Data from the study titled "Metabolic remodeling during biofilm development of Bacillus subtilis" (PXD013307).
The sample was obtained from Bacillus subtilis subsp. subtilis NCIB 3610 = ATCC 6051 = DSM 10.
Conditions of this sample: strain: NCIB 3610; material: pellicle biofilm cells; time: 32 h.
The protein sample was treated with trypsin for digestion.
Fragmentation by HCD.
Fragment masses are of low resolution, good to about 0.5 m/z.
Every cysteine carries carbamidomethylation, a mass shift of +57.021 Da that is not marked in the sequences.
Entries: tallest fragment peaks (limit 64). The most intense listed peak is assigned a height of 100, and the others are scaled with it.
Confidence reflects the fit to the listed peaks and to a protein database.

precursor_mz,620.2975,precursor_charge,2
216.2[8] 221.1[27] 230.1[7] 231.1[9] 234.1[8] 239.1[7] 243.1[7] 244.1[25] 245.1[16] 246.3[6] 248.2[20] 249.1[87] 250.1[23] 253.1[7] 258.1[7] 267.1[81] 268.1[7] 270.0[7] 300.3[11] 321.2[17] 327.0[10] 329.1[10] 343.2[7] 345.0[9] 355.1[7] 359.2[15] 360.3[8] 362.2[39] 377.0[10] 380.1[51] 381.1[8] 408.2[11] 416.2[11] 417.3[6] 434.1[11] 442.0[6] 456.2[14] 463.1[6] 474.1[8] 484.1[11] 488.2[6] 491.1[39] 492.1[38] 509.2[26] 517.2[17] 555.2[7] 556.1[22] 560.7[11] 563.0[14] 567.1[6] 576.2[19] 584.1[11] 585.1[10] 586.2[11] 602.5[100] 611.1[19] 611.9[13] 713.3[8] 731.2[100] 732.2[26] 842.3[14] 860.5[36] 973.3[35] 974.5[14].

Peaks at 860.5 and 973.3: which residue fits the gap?
Gap: 112.8 | Match: leucine or isoleucine (L/I) | Residue mass: 113.1

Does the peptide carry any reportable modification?
No modification to report.

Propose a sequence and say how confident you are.
EHLEPAADETK
Match confidence: 99%

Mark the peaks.
248.2 = y2, 377.0 = y3, 731.2 = y7, 860.5 = y8, 973.3 = y9, 267.1 = b2, 380.1 = b3, 509.2 = b4, 230.1 = y2-H2O, 231.1 = y2-NH3, 474.1 = y4-H2O, 713.3 = y7-H2O, 842.3 = y8-H2O, 249.1 = b2-H2O, 362.2 = b3-H2O, 491.1 = b4-H2O, 239.1 = a2, 611.1 = prec-H2O++, 381.1 = b3 isotope, 732.2 = y7 isotope, 974.5 = y9 isotope

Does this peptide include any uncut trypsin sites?
No site was missed.

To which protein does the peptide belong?
Penicillin V acylase (yxeI, P54948), residues 236 to 246.

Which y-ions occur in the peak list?
y2, y3, y7, y8 and y9.

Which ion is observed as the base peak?
m/z 731.2 represents y7, namely the last 7 residues (PAADETK), charge 1+.